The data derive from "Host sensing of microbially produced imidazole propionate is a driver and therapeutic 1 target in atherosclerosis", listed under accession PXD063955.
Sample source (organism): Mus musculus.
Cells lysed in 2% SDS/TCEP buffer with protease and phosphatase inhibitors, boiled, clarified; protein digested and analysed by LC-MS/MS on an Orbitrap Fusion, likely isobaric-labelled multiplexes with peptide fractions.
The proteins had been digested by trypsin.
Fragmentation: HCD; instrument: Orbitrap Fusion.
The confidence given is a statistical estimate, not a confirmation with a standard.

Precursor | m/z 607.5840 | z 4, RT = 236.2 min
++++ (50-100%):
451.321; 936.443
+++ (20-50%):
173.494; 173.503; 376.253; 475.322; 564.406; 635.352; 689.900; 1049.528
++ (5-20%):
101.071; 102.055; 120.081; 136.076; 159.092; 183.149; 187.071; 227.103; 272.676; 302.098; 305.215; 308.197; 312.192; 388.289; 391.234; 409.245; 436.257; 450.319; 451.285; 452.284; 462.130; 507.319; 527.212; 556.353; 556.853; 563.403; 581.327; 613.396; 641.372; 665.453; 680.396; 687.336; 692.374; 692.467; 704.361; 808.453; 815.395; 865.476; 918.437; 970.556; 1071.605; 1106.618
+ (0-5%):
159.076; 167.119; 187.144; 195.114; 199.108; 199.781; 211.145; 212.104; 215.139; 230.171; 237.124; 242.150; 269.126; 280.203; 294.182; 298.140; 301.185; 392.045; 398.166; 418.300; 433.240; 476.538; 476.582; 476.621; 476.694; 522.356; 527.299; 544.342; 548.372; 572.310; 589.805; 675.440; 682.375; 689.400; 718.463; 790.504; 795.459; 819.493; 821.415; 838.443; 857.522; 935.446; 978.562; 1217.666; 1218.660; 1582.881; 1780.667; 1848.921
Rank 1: [TMTpro]-AVC[Carbamidomethyl]GEDLPPLTYDQLK[TMTpro]
Probability correct: 0.99
Precursor error: +2.3 ppm | Matched intensity: 58% | Protein match: Lanosterol 14-alpha demethylase (Cyp51a1, Q8K0C4) | Protein's organism: Mus musculus | Precursor neutral mass: 2426.307 Da | Order not fixed by the main ion series: P9-L10, Y12-D13
What each peak is: {"101.07": "imm(Q)", "102.06": "imm(E)", "136.08": "imm(Y)", "159.08": "internal GE-CO", "167.12": "internal PP-CO", "183.15": "internal LP-CO", "187.07": "internal GE", "187.14": "internal LT-CO", "195.11": "internal PP", "211.15": "internal LP", "215.14": "internal LT", "242.15": "internal QL", "294.18": "internal PLT-H2O", "302.10": "internal GED", "305.22": "tag ion", "308.20": "internal LPP", "312.19": "internal PLT", "376.25": "b1+", "409.25": "internal PPLT", "451.32": "y1+", "462.13": "internal C[Carbamidomethyl]GED", "475.32": "b2+", "527.30": "y6-H2O++", "564.41": "y2+", "572.31": "internal PPLTY", "635.35": "b3+", "641.37": "y8++", "675.44": "y3-NH3+", "687.34": "internal PPLTYD", "689.90": "y9++", "692.37": "b4+", "692.47": "y3+", "821.42": "b5+", "918.44": "b6-H2O+", "936.44": "b6+", "970.56": "y5+", "1049.53": "b7+", "1071.61": "y6+"}
Probably co-isolated: [TMTpro]-FEVQGLQPNGEEMTLK[TMTpro] (4+), giving b2+ 581.33, y3+ 665.45, b3+ 680.40, b4+ 808.45, b5+ 865.48, b6+ 978.56, b7+ 1106.62